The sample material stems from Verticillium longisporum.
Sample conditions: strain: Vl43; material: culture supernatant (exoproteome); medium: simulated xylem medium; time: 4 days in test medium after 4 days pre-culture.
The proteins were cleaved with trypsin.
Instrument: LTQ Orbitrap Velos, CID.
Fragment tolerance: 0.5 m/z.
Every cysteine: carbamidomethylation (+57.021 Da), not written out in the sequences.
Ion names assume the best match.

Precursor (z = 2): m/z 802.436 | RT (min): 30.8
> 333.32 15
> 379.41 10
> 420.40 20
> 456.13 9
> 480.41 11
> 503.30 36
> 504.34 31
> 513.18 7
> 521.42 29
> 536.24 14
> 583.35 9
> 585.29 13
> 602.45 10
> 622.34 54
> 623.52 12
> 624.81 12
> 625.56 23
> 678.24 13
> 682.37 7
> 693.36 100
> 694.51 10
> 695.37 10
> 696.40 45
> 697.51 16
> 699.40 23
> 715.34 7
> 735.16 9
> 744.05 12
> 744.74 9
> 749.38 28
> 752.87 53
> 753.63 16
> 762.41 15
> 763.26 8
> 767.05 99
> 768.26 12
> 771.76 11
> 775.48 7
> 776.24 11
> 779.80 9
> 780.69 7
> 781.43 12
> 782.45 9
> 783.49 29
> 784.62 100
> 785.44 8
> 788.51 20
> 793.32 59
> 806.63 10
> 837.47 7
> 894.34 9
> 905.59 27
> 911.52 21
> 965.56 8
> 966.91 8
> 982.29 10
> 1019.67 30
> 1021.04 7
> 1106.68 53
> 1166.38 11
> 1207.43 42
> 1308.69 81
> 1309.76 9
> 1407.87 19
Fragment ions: 333.32 (y3 +ASR); 420.40 (y4 +S); 521.42 (y5 +T); 622.34 (y6 +T); 693.36 (y7 +A); 806.63 (y8 +L); 905.59 (y9 +V); 1019.67 (y10 +N); 1106.68 (y11 +S); 1308.69 (y13 +TT); 1407.87 (y14 +V); 752.87 (y15++ +P); 585.29 (b6); 699.40 (b7 +N); 911.52 (b9 +VL); 503.30 (y5-H2O); 788.51 (y8-H2O); 379.41 (b4-H2O); 480.41 (b5-H2O); 682.37 (b7-NH3); 781.43 (b8-NH3); 965.56 (b10-NH3); 793.32 (prec-H2O++); 623.52 (y6 13C); 694.51 (y7 13C); 1309.76 (y13 13C)
Peptide matches:
- VPVTTSNVLATTSASR (very strong, 99%)
Mods: none
Chemical formula: C67H118N20O25
Bond coverage: 12 of 15
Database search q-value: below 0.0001
Observed mass: 1602.857 Da
Order taken from the database: A14-R16